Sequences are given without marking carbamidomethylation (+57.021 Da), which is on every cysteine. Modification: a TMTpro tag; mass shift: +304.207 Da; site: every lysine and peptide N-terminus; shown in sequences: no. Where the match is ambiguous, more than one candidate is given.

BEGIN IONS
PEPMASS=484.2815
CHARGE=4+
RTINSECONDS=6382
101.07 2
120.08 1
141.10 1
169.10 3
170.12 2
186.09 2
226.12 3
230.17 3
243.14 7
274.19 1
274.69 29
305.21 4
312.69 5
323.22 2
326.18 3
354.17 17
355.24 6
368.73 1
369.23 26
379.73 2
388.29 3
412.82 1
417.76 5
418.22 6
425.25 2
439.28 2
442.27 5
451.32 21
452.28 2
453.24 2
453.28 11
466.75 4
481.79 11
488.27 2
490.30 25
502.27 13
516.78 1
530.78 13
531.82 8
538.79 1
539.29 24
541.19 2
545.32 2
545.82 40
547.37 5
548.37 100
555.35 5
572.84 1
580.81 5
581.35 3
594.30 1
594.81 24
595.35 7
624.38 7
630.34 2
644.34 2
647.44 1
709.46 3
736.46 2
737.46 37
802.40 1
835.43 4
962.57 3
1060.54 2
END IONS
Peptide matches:
1. HLS(ph)LPAGQVVPK - secure
Mods: phosphorylation on S3; Precursor mass error: -4.0 ppm; Bond coverage: 10 of 11; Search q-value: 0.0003
Annotation: 548.37 (y2), 545.82 (b8-H3PO4(2+)), 737.46 (b4-H3PO4), 274.69 (y2(2+)), 369.23 (b4-H3PO4(2+)), 594.81 (b8(2+)), 451.32 (y1), 354.17 (PAGQ internal), 502.27 (b6(2+)), 530.78 (b7(2+)), 481.79 (b7-H3PO4(2+)), 453.28 (b6-H3PO4(2+)), 595.35 (b9-H3PO4(2+)), 624.38 (b3-H3PO4), 418.22 (b4(2+)), 417.76 (b5-H3PO4(2+)), 555.35 (b2), 312.69 (b3-H3PO4(2+)), 442.27 (b1), 466.75 (b5(2+)), 835.43 (b4), 305.21 (cleaved tag), 169.10 (PA internal), 962.57 (b7-H3PO4), 226.12 (PAG internal), 101.07 (Imm-Q), 644.34 (b9(2+)), 1060.54 (b7), 186.09 (GQ internal), 453.24 (PAGQV internal), 647.44 (y3), 141.10 (PA-CO internal)

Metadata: Digestion enzyme: trypsin. Precursors were fragmented using HCD.